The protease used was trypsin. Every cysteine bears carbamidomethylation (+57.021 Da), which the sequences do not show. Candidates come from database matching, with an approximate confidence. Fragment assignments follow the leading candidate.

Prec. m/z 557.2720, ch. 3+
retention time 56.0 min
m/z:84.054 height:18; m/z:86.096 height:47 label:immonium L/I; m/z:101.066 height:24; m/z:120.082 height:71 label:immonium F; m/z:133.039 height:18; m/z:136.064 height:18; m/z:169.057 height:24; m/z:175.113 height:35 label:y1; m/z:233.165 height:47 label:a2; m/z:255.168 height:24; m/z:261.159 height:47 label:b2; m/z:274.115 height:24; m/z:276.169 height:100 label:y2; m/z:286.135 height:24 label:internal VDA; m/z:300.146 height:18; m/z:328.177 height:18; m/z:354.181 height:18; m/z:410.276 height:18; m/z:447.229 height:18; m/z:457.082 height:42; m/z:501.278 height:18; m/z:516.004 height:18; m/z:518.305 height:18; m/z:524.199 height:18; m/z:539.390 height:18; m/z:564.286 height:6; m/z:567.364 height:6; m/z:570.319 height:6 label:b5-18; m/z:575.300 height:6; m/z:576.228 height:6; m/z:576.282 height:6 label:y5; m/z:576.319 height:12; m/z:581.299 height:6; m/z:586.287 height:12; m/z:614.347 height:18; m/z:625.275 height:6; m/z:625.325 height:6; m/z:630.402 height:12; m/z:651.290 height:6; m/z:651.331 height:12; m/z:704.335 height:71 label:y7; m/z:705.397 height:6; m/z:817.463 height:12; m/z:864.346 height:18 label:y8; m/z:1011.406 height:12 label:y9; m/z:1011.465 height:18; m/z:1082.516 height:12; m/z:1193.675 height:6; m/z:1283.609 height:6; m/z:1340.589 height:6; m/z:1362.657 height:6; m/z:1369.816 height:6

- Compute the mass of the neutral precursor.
  1668.794 Da, i.e. (m/z − 1.00728) × 3.

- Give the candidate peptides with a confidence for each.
  LFIVDAFCGANADTR (confidence 99%)